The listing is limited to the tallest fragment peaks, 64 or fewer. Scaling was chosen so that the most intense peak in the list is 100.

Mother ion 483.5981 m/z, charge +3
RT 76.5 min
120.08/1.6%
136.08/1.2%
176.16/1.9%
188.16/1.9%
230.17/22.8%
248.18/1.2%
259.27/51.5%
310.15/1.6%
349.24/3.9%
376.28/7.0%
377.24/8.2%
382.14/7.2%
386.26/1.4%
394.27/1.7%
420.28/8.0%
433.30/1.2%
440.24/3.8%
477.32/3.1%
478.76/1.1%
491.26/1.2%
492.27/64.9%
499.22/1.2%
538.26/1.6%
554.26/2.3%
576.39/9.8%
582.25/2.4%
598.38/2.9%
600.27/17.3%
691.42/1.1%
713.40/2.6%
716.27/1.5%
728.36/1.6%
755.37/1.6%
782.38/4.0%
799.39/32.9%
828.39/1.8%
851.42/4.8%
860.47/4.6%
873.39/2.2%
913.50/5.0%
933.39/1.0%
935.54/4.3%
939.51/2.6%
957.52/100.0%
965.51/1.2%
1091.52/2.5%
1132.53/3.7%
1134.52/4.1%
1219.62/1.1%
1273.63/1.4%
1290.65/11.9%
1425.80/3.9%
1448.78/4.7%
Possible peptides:
* [TMT6plex]-FDPFDVTK[TMT6plex] + a sodium ion in place of a proton (+21.982 Da) (site open) (90%)
Measured neutral mass: 1447.772 Da
Fragment matches: y1 at 376.28, y2 at 477.32, y3 at 576.39, y4 at 713.40, y5 at 860.47, y6 at 957.52, b1 at 377.24, b2 at 492.27, b5 at 873.39, y6-H2O at 939.51, a1 at 349.24, prec at 1448.78, PFD[Cation:Na] internal at 382.14, PFD[Cation:Na]VT internal at 582.25, Imm-F at 120.08, tag ion at 230.17

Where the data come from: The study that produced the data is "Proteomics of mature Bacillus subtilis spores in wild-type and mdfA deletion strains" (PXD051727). Species sampled: Bacillus subtilis PY79. Recorded for this sample: strain: PY79; material: mature spores; extract: high pH reversed-phase peptide fraction; fraction: 5. Enzymatic digestion was performed using trypsin. Instrument: Orbitrap Fusion.